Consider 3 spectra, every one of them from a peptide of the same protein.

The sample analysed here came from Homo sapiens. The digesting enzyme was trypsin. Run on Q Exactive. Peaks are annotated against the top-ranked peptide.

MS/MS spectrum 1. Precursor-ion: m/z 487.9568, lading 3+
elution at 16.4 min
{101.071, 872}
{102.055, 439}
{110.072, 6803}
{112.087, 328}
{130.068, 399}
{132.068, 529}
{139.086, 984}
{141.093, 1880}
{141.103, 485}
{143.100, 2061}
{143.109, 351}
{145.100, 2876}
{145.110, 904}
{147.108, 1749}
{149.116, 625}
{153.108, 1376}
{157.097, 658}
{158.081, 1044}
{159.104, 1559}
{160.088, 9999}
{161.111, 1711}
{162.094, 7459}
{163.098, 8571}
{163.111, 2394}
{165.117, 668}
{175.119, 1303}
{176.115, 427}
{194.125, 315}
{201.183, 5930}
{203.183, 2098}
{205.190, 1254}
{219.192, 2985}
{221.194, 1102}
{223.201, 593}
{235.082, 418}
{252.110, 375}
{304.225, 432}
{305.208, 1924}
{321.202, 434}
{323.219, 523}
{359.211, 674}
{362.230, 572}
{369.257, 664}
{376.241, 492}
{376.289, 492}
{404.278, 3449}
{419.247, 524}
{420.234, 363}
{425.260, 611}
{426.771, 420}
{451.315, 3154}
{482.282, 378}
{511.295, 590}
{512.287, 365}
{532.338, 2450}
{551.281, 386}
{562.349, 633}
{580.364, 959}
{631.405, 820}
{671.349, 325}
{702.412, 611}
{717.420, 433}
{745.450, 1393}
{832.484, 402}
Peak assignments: 451.315 y1+ | 580.364 y2+ | 717.420 y3+ | 359.211 y3++ | 404.278 b1+ | 532.338 b2+ | 631.405 b3+ | 745.450 b4+ | 562.349 y2-H2O+ | 376.289 a1+ | 482.282 parent-NH3+++ | 101.071 Q immonium | 102.055 E immonium | 110.072 H immonium
What it could be:
1) (itraq8)-VQVNHEK(itraq8)	very high, 99%

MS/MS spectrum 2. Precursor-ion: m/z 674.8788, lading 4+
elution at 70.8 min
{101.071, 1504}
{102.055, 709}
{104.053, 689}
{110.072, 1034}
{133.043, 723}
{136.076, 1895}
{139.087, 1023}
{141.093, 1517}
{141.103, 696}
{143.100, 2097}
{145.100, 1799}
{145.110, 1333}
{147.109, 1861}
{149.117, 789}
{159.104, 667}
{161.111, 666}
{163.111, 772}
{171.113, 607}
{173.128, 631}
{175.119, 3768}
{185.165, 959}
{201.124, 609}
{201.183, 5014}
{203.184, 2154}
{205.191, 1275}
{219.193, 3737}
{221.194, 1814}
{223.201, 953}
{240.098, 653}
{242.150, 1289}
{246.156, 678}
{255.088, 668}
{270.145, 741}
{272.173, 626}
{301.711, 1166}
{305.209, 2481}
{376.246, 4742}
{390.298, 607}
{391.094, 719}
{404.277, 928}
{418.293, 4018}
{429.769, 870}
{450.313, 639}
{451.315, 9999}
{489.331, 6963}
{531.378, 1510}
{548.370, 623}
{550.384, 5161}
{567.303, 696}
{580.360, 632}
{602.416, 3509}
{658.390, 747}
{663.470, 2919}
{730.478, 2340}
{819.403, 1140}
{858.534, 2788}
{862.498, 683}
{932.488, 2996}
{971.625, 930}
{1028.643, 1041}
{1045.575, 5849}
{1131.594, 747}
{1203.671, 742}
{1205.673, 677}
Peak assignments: 451.315 y1+ | 550.384 y2+ | 663.470 y3+ | 376.246 b1+ | 489.331 b2+ | 602.416 b3+ | 730.478 b4+ | 858.534 b5+ | 971.625 b6+ | 1028.643 b7+ | 391.094 C(cam)DD internal | 101.071 Q immonium | 133.043 C(cam) immonium
What it could be:
1) (itraq8)-AILQQLGLNSTC(cam)DDSILVK(itraq8)	very high, 99%

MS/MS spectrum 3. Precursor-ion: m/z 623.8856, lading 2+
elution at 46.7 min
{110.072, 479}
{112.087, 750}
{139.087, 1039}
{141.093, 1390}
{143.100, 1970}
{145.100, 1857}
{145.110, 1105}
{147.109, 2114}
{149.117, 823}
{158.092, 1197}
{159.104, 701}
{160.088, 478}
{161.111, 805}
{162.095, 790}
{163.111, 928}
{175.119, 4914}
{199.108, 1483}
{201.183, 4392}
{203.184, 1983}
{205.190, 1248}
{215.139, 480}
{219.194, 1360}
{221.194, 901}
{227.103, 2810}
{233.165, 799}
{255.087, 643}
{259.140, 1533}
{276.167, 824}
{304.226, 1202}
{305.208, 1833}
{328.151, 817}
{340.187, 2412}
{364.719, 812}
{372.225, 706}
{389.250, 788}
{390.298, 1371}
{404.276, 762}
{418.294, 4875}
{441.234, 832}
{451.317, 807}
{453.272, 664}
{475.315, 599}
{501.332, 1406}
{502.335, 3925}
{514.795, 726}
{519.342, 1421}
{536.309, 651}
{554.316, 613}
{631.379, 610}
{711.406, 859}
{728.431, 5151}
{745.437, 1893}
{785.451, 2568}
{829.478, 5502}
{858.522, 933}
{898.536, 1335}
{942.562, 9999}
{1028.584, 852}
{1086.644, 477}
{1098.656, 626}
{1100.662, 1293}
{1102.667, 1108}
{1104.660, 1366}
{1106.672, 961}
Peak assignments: 175.119 y1+ | 276.167 y2+ | 389.250 y3+ | 502.335 y4+ | 631.379 y5+ | 728.431 y6+ | 364.719 y6++ | 829.478 y7+ | 418.294 b1+ | 519.342 b2+ | 745.437 b4+ | 858.522 b5+ | 158.092 y1-NH3+ | 259.140 y2-NH3+ | 372.225 y3-NH3+ | 711.406 y6-NH3+ | 501.332 b2-H2O+ | 390.298 a1+ | 328.151 TPE internal | 340.187 PEL internal | 441.234 TPEL internal | 453.272 PELL internal | 554.316 PELLT internal | 112.087 R-NH3 immonium
What it could be:
1) (itraq8)-ITPELLTR	very high, 99%

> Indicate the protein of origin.
Hexokinase-1 (HK1, P19367).

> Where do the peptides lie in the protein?
VQVNHEK (95-101), ITPELLTR (324-331), AILQQLGLNSTCDDSILVK (802-820).

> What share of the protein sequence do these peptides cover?
4% of the protein: 34 of 917 residues.